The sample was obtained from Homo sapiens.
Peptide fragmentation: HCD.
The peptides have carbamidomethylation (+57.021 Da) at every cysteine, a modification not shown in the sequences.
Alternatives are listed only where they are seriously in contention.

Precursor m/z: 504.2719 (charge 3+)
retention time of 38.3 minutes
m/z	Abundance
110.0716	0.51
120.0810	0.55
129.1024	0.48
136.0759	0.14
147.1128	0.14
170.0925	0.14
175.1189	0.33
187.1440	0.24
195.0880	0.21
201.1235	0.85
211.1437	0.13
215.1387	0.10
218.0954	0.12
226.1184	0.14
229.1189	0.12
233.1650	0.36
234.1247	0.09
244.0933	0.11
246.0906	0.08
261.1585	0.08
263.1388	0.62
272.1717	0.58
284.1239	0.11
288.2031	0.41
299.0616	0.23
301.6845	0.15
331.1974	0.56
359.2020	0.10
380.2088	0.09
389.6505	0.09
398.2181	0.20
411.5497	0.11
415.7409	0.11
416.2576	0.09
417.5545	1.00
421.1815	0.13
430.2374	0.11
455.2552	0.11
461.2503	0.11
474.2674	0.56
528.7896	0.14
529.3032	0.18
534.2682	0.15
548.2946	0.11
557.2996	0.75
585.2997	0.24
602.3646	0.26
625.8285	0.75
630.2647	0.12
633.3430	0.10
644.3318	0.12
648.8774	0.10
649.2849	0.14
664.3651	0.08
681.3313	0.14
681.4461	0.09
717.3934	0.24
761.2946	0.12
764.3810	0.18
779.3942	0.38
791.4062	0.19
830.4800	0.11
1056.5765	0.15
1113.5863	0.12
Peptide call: FLHGPELDKGQ[+0.9840]LR [99%]
Modified residues: deamidation on Q11 | Precursor mass error: -0.1 ppm | Intensity explained: 56% | Cleavages seen: 9 of 12 | From protein: CD70 antigen (CD70, P32970) | Residues: 85-97 | Taxon: Homo sapiens
Ions assigned:
  110.0716 imm. H
  120.0810 imm. F
  175.1189 y1
  195.0880 int(HG)
  201.1235 int(LD-CO)
  229.1189 int(LD)
  233.1650 a2
  261.1585 b2
  284.1239 int(GPE)
  288.2031 y2
  301.6845 y5^2+
  359.2020 y6^2+
  380.2088 b3-H2O
  398.2181 b3
  415.7409 y7^2+
  417.5545 y11^3+
  421.1815 int(HGPE)
  474.2674 y4
  528.7896 y9^2+
  548.2946 y10-H2O^2+
  557.2996 y10^2+
  602.3646 y5
  625.8285 y11^2+
  681.3313 b6
  717.3934 y6
  830.4800 y7
  1056.5765 y9
  1113.5863 y10